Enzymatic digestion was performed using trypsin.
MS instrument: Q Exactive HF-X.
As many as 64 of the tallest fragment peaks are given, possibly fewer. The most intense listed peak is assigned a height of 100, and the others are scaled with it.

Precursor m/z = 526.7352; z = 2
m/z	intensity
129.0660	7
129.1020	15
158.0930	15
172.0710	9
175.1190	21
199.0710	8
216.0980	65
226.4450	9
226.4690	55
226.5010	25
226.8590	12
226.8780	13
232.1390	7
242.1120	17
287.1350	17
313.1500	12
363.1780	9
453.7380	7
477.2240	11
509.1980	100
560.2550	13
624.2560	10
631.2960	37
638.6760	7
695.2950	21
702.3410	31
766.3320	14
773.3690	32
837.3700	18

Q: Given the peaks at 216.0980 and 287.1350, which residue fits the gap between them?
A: The distance between the peaks is 71.0370, which fits the residue mass of alanine (A), 71.0371.

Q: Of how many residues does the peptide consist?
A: A total of 10 residues.

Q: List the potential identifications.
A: TNAAAM[+15.9949]NMGR - very high, 99%

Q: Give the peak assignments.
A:
175.1190: y1
232.1390: y2
363.1780: y3
477.2240: y4
624.2560: y5
695.2950: y6
766.3320: y7
837.3700: y8
216.0980: b2
287.1350: b3
158.0930: y1-NH3
631.2960: y6-CH4SO
773.3690: y8-CH4SO
199.0710: b2-NH3

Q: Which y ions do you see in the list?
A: y1, y2, y3, y4, y5, y6, y7 and y8.

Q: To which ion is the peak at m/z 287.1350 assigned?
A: m/z: 287.1350 | Ion: b3 | Description: the first 3 residues (TNA), charge 1+